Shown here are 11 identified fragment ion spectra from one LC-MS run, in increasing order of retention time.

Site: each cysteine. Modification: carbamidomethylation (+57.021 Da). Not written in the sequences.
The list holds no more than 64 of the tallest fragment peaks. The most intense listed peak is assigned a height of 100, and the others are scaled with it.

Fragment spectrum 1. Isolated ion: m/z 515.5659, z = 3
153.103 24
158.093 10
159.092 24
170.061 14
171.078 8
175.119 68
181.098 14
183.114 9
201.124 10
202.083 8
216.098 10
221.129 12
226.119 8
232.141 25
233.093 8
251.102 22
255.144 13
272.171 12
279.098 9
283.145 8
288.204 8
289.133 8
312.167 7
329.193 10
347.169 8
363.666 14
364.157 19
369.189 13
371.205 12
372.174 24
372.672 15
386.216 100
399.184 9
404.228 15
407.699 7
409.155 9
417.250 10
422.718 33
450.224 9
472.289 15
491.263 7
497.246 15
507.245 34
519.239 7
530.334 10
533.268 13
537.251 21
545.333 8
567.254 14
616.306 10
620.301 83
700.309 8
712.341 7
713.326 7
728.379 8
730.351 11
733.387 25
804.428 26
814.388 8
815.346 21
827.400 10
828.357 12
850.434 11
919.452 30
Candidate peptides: {"KCTFYDNTEGGPR": "confident, 99%"}
Chemical formula: C65H97N19O23S | Share of listed intensity explained: 37% | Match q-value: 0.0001
Peak identities:
| m/z | ion |
|---|---|
| 158.093 | y1-NH3+ |
| 175.119 | y1+ |
| 255.144 | y2-NH3+ |
| 272.171 | y2+ |
| 289.133 | b2+ |
| 312.167 | y3-NH3+ |
| 329.193 | y3+ |
| 369.189 | y4-NH3+ |
| 372.174 | b3-H2O+ |
| 386.216 | y4+ |
| 409.155 | internal CTF |
| 497.246 | y5-H2O+ |
| 519.239 | b4-H2O+ |
| 537.251 | b4+ |
| 616.306 | y6+ |
| 700.309 | b5+ |
| 712.341 | y7-H2O+ |
| 713.326 | y7-NH3+ |
| 730.351 | y7+ |
| 815.346 | b6+ |
| 828.357 | y8-NH3+ |
Probably mixed in: KNTFHDAISETQR [z=3] - y3+ 404.228, b4+ 491.263, y4+ 533.268, y5+ 620.301, y6+ 733.387, y7+ 804.428, b7+ 814.388, y8+ 919.452

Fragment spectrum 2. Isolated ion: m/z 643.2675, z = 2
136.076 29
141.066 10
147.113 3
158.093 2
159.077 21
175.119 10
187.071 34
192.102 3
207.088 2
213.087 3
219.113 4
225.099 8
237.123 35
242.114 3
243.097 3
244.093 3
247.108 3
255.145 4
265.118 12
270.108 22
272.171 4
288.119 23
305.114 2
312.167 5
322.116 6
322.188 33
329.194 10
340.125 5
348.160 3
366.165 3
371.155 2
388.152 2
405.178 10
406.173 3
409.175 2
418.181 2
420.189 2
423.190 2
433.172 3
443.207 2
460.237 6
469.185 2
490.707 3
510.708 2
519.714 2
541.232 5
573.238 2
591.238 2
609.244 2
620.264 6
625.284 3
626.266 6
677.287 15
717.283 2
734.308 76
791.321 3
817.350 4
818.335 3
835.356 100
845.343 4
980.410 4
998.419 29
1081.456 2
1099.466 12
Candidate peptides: {"GETYTGGCMGPR": "confident, 99%"}
Chemical formula: C51H80N16O19S2 | Share of listed intensity explained: 79% | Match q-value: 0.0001
Peak identities:
| m/z | ion |
|---|---|
| 136.076 | imm(Y) |
| 158.093 | y1-NH3+ |
| 159.077 | a2+ |
| 175.119 | y1+ |
| 187.071 | b2+ |
| 237.123 | internal TY-CO |
| 247.108 | internal TY-H2O |
| 255.145 | y2-NH3+ |
| 265.118 | internal TY |
| 270.108 | b3-H2O+ |
| 272.171 | y2+ |
| 288.119 | b3+ |
| 312.167 | y3-NH3+ |
| 329.194 | y3+ |
| 366.165 | internal TYT |
| 409.175 | y8-H2O++ |
| 418.181 | y8++ |
| 423.190 | internal TYTG |
| 433.172 | b4-H2O+ |
| 443.207 | y4-NH3+ |
| 460.237 | y4+ |
| 490.707 | y9-H2O++ |
| 541.232 | y10-H2O++ |
| 591.238 | b6-H2O+ |
| 620.264 | y5+ |
| 677.287 | y6+ |
| 717.283 | y7-NH3+ |
| 734.308 | y7+ |
| 817.350 | y8-H2O+ |
| 818.335 | y8-NH3+ |
| 835.356 | y8+ |
| 980.410 | y9-H2O+ |
| 998.419 | y9+ |
| 1081.456 | y10-H2O+ |
| 1099.466 | y10+ |

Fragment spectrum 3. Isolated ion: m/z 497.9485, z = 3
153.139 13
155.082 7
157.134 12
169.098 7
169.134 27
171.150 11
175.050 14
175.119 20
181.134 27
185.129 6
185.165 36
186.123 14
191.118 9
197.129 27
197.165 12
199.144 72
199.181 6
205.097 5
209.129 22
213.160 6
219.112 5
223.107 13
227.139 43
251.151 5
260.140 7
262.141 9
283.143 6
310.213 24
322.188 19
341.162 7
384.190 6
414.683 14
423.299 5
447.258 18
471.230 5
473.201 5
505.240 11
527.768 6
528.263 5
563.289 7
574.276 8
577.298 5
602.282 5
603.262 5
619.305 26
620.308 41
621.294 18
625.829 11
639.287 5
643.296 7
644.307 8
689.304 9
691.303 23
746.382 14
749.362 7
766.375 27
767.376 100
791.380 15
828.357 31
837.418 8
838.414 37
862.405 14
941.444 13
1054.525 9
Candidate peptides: {"KIPVLLHADNTDR": "fairly confident, 90%"}
Chemical formula: C65H110N20O20 | Share of listed intensity explained: 15% | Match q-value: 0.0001
Peak identities:
| m/z | ion |
|---|---|
| 175.119 | y1+ |
| 414.683 | y7++ |
| 471.230 | y8++ |
| 505.240 | y4+ |
| 527.768 | y9++ |
| 577.298 | y10++ |
| 625.829 | y11++ |
| 691.303 | y6+ |
| 828.357 | y7+ |
| 941.444 | y8+ |
| 1054.525 | y9+ |

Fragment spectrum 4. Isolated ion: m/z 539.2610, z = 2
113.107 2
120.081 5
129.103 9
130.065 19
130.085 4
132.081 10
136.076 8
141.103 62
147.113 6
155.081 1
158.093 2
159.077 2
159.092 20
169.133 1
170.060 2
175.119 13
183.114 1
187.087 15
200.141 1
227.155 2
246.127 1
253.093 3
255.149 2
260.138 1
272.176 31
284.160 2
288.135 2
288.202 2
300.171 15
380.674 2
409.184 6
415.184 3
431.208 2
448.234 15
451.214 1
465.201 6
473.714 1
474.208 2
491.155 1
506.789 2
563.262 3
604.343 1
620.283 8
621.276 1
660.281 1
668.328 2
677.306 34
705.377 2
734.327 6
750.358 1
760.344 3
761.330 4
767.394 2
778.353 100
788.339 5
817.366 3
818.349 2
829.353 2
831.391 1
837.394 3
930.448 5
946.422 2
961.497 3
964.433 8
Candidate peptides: {"LWTGGDCIR": "confident, 99%"}
Chemical formula: C46H72N14O14S | Share of listed intensity explained: 56% | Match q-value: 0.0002
Peak identities:
| m/z | ion |
|---|---|
| 158.093 | y1-NH3+ |
| 159.077 | internal TG |
| 159.092 | imm(W) |
| 175.119 | y1+ |
| 260.138 | internal WT-CO |
| 272.176 | a2+ |
| 288.135 | internal WT |
| 288.202 | y2+ |
| 300.171 | b2+ |
| 380.674 | y7-H2O++ |
| 431.208 | y3-NH3+ |
| 448.234 | y3+ |
| 473.714 | y8-H2O++ |
| 474.208 | y8-NH3++ |
| 563.262 | y4+ |
| 620.283 | y5+ |
| 660.281 | y6-NH3+ |
| 677.306 | y6+ |
| 760.344 | y7-H2O+ |
| 761.330 | y7-NH3+ |
| 778.353 | y7+ |
| 946.422 | y8-H2O+ |
| 964.433 | y8+ |

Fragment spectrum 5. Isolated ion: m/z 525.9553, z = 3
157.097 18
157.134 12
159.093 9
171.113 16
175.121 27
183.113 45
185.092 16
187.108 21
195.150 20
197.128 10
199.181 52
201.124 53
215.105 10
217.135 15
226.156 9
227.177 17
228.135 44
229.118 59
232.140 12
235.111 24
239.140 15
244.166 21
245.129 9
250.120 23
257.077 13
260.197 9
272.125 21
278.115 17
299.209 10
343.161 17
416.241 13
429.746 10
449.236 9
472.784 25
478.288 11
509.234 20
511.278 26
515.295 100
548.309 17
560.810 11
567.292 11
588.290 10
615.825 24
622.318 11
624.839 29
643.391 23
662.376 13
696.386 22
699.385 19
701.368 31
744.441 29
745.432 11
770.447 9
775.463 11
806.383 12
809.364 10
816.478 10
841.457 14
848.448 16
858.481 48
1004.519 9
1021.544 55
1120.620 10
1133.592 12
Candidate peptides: {"LDVGAVYNTKPSVGR": "confident, 99%"}
Chemical formula: C69H114N20O22 | Share of listed intensity explained: 58% | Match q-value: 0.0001
Peak identities:
| m/z | ion |
|---|---|
| 157.097 | internal VG |
| 171.113 | internal AV |
| 175.121 | y1+ |
| 185.092 | internal PS |
| 187.108 | internal SV |
| 201.124 | a2+ |
| 215.105 | internal DV |
| 226.156 | internal KP |
| 228.135 | internal VGA |
| 229.118 | b2+ |
| 232.140 | y2+ |
| 250.120 | internal YN-CO |
| 272.125 | internal DVG |
| 278.115 | internal YN |
| 343.161 | internal DVGA |
| 429.746 | y8++ |
| 511.278 | y9++ |
| 515.295 | y5+ |
| 560.810 | y10++ |
| 615.825 | y12-H2O++ |
| 624.839 | y12++ |
| 643.391 | y6+ |
| 701.368 | b14++ |
| 744.441 | y7+ |
| 841.457 | y8-NH3+ |
| 858.481 | y8+ |
| 1004.519 | y9-NH3+ |
| 1021.544 | y9+ |
| 1120.620 | y10+ |

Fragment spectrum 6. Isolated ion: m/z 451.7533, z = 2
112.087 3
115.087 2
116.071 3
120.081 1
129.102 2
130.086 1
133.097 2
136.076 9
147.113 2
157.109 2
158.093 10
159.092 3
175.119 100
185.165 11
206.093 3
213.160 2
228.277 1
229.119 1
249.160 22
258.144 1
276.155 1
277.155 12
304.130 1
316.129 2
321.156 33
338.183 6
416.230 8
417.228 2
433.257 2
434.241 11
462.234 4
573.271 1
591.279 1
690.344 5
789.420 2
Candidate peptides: {"LVVEWEK": "fairly confident, 90%"}
Chemical formula: C43H67N9O12 | Share of listed intensity explained: 13% | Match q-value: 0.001
Peak identities:
| m/z | ion |
|---|---|
| 129.102 | y1-H2O+ |
| 130.086 | y1-NH3+ |
| 147.113 | y1+ |
| 159.092 | imm(W) |
| 185.165 | a2+ |
| 213.160 | b2+ |
| 258.144 | y2-H2O+ |
| 276.155 | y2+ |
| 462.234 | y3+ |
| 573.271 | y4-H2O+ |
| 591.279 | y4+ |
| 690.344 | y5+ |
| 789.420 | y6+ |

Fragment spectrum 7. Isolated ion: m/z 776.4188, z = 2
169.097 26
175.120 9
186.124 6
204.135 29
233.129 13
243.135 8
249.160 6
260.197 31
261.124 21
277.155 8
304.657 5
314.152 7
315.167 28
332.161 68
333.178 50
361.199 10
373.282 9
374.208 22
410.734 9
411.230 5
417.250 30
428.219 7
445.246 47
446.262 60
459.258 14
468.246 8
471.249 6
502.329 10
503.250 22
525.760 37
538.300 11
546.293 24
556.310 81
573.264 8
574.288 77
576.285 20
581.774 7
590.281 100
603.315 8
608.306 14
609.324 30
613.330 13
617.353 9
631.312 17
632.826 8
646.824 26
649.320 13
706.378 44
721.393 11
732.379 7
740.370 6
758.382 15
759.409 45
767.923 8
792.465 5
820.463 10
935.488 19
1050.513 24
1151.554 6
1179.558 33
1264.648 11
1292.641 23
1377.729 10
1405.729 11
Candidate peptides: {"RQWHLVDDELLK": "confident, 99%"}
Chemical formula: C70H110N20O20 | Share of listed intensity explained: 32% | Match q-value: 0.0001
Peak identities:
| m/z | ion |
|---|---|
| 260.197 | y2+ |
| 373.282 | y3+ |
| 410.734 | b6++ |
| 468.246 | b7++ |
| 471.249 | b3+ |
| 502.329 | y4+ |
| 525.760 | b8++ |
| 581.774 | b9-NH3++ |
| 590.281 | b9++ |
| 608.306 | b4+ |
| 617.353 | y5+ |
| 646.824 | b10++ |
| 721.393 | b5+ |
| 732.379 | y6+ |
| 792.465 | a6+ |
| 820.463 | b6+ |
| 935.488 | b7+ |
| 1050.513 | b8+ |
| 1179.558 | b9+ |
| 1264.648 | a10+ |
| 1292.641 | b10+ |
| 1377.729 | y11-H2O+ |
| 1405.729 | b11+ |

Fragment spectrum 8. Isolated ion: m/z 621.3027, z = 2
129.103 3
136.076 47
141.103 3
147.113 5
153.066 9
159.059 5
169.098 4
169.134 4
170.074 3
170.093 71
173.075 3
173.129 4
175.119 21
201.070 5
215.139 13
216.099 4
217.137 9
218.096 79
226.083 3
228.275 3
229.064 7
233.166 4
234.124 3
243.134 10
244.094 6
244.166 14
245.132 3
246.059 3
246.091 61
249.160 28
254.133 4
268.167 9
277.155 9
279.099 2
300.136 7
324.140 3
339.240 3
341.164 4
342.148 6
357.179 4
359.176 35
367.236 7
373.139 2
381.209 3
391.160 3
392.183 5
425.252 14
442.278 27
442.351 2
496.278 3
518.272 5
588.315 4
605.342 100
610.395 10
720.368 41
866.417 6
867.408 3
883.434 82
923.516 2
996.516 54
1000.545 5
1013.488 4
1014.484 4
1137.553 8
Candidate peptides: {"NMLYDYPAVR": "confident, 99%"}
Chemical formula: C56H84N14O16S | Share of listed intensity explained: 71% | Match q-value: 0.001
Peak identities:
| m/z | ion |
|---|---|
| 136.076 | imm(Y) |
| 141.103 | internal PA-CO |
| 169.098 | internal PA |
| 175.119 | y1+ |
| 217.137 | internal ML-CO |
| 218.096 | a2+ |
| 229.064 | b2-NH3+ |
| 245.132 | internal ML |
| 246.091 | b2+ |
| 249.160 | internal LY-CO |
| 268.167 | internal PAV |
| 277.155 | internal LY |
| 279.099 | internal YD |
| 341.164 | b3-H2O+ |
| 342.148 | b3-NH3+ |
| 359.176 | b3+ |
| 392.183 | internal LYD |
| 425.252 | y4-NH3+ |
| 442.278 | y4+ |
| 588.315 | y5-NH3+ |
| 605.342 | y5+ |
| 720.368 | y6+ |
| 883.434 | y7+ |
| 996.516 | y8+ |

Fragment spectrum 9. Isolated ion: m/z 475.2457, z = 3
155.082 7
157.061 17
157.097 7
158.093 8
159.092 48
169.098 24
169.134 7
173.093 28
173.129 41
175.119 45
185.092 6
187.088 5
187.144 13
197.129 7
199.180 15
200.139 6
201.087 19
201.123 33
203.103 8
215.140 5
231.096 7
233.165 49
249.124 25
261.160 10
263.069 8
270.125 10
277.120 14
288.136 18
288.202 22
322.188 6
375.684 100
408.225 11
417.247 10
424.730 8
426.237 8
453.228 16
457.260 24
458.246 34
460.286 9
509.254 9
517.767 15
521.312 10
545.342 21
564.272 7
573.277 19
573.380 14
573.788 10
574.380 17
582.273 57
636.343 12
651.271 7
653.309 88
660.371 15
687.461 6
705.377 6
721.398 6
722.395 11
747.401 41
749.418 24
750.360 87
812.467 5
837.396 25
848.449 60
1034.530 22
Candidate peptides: {"LFEWTSDKELR": "confident, 99%"}
Chemical formula: C65H98N16O20 | Share of listed intensity explained: 29% | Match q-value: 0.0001
Peak identities:
| m/z | ion |
|---|---|
| 158.093 | y1-NH3+ |
| 159.092 | imm(W) |
| 175.119 | y1+ |
| 233.165 | a2+ |
| 261.160 | b2+ |
| 288.202 | y2+ |
| 417.247 | y3+ |
| 424.730 | y7++ |
| 509.254 | y8-NH3++ |
| 517.767 | y8++ |
| 545.342 | y4+ |
| 660.371 | y5+ |
| 747.401 | y6+ |
| 848.449 | y7+ |
| 1034.530 | y8+ |
Probably mixed in: ISPAEMFR [z=2] - b2+ 201.123, y2+ 322.188, y3+ 453.228, y4+ 582.273, y5+ 653.309, y6+ 750.360, y7+ 837.396

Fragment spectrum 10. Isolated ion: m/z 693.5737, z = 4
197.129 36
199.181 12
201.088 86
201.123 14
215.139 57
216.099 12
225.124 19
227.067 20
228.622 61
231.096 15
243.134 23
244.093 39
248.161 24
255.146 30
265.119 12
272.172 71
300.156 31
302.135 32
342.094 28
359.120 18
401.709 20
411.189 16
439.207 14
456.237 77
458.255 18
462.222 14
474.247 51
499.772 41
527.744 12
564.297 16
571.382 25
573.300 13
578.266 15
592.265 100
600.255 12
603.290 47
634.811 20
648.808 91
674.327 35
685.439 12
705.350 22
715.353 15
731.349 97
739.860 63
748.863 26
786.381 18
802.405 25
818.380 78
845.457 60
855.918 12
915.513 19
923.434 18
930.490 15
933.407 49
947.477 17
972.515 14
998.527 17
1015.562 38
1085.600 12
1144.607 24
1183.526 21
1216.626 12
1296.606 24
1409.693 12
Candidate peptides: {"AEVYSHVHMELISVDQDSGAEW[Oxidation]PR": "confident, 99%"}
Chemical formula: C120H179N33O41S | Share of listed intensity explained: 65%
Peak identities:
| m/z | ion |
|---|---|
| 201.088 | b2+ |
| 201.123 | internal IS |
| 215.139 | internal EL-CO |
| 216.099 | internal SGA |
| 225.124 | internal EL-H2O |
| 243.134 | internal EL |
| 244.093 | internal DQ |
| 255.146 | y2-NH3+ |
| 272.172 | y2+ |
| 300.156 | b3+ |
| 302.135 | internal SVD |
| 359.120 | internal DQD |
| 456.237 | y3-H2O+ |
| 462.222 | b8++ |
| 474.247 | y3+ |
| 527.744 | b9++ |
| 592.265 | b10++ |
| 603.290 | y4+ |
| 648.808 | b11++ |
| 674.327 | y5+ |
| 705.350 | b12++ |
| 731.349 | y6+ |
| 739.860 | b13-H2O++ |
| 748.863 | b13++ |
| 786.381 | b7+ |
| 818.380 | y7+ |
| 855.918 | b15++ |
| 923.434 | b8+ |
| 933.407 | y8+ |
| 1183.526 | b10+ |
| 1296.606 | b11+ |
| 1409.693 | b12+ |

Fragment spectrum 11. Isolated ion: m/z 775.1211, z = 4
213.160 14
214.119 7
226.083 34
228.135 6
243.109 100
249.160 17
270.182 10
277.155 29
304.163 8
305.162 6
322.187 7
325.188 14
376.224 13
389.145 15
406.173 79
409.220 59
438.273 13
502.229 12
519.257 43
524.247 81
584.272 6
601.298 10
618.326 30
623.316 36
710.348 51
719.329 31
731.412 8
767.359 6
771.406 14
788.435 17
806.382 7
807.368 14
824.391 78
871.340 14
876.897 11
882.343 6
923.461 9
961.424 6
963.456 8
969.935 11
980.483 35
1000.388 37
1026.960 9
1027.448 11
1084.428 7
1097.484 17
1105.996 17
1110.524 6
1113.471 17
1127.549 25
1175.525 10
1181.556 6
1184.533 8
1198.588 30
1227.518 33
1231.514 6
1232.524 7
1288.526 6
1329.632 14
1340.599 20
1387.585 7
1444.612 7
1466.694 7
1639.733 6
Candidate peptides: {"NQYLVLGVGTNWNGDHMAFGVNSVDSFR": "confident, 99%"}
Chemical formula: C137H201N39O42S | Share of listed intensity explained: 78% | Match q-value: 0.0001
Peak identities:
| m/z | ion |
|---|---|
| 213.160 | internal LV |
| 214.119 | internal VN |
| 226.083 | b2-NH3+ |
| 243.109 | b2+ |
| 249.160 | internal YL-CO |
| 270.182 | internal VLG |
| 277.155 | internal YL |
| 305.162 | y2-NH3+ |
| 322.187 | y2+ |
| 376.224 | internal YLV |
| 389.145 | b3-NH3+ |
| 406.173 | b3+ |
| 409.220 | y3+ |
| 502.229 | b4-NH3+ |
| 519.257 | b4+ |
| 524.247 | y4+ |
| 601.298 | b5-NH3+ |
| 618.326 | b5+ |
| 623.316 | y5+ |
| 710.348 | y6+ |
| 731.412 | b6+ |
| 771.406 | b7-NH3+ |
| 788.435 | b7+ |
| 806.382 | y7-H2O+ |
| 807.368 | y7-NH3+ |
| 824.391 | y7+ |
| 876.897 | y16++ |
| 923.461 | y8+ |
| 961.424 | y17-NH3++ |
| 963.456 | y9-NH3+ |
| 969.935 | y17++ |
| 980.483 | y9+ |
| 1026.960 | y18++ |
| 1097.484 | y20-NH3++ |
| 1105.996 | y20++ |
| 1110.524 | y10-NH3+ |
| 1127.549 | y10+ |
| 1175.525 | y22-NH3++ |
| 1181.556 | y11-NH3+ |
| 1198.588 | y11+ |
| 1329.632 | y12+ |
| 1466.694 | y13+ |

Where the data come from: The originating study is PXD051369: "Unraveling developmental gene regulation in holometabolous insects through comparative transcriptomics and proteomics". The sample was prepared from Bombyx mori. Experimental condition: material: whole animal; time: egg, freshly laid (white); stage: egg. enzyme=trypsin. Mass spectrometer: Orbitrap Exploris 480. Fragmentation method: HCD.